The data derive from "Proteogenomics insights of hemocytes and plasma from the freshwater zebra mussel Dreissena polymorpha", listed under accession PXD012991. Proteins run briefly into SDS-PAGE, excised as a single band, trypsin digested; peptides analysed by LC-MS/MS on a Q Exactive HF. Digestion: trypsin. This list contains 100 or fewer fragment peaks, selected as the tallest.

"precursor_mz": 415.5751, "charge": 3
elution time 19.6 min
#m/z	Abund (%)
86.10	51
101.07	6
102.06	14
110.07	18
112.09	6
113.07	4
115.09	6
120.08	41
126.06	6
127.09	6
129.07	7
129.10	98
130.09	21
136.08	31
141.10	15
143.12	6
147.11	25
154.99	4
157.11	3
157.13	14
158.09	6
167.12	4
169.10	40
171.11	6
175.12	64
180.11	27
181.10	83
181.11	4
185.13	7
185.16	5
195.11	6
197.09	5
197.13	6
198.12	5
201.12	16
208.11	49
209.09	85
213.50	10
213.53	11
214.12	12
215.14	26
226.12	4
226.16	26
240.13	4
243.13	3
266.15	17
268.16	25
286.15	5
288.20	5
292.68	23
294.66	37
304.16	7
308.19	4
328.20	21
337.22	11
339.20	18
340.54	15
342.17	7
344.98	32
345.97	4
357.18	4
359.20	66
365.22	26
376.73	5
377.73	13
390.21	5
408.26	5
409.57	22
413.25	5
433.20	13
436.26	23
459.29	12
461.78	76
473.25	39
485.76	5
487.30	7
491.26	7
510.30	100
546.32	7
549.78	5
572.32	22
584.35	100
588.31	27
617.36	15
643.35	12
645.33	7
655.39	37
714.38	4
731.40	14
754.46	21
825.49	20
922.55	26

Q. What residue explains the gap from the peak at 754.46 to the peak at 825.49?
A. Spacing 71.03 -> alanine (A), residue mass 71.04.

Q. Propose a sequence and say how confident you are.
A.
1. QPPPAVAPKPSR [near certain]

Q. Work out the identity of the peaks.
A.
m/z 510.30: y10^2
m/z 584.35: y5
m/z 209.09: b2-NH3
m/z 461.78: y9^2
m/z 359.20: y3
m/z 175.12: y1
m/z 208.11: b2-H2O
m/z 169.10: internal PA
m/z 473.25: b5-H2O
m/z 655.39: y6
m/z 226.16: internal PK
m/z 922.55: y9
m/z 365.22: internal PPAV
m/z 268.16: internal PAV
m/z 292.68: y5^2
m/z 436.26: internal PPAVA
m/z 572.32: b6-H2O
m/z 409.57: prec-H2O^3
m/z 328.20: y6^2
m/z 754.46: y7
m/z 825.49: y8
m/z 339.20: internal PAVA
m/z 266.15: internal PPA
m/z 340.54: y10^3
m/z 141.10: internal PA-CO
m/z 377.73: y7^2
m/z 643.35: b7-H2O
m/z 487.30: y4
m/z 342.17: y3-NH3
m/z 491.26: b5
m/z 101.07: a1
m/z 158.09: y1-NH3
m/z 171.11: internal AV
m/z 195.11: internal PP
m/z 112.09: Imm-R-NH3
m/z 143.12: internal AV-CO
m/z 413.25: y8^2
m/z 198.12: a2
m/z 167.12: internal PP-CO
m/z 308.19: y9^3
m/z 226.12: b2
m/z 157.11: y1-H2O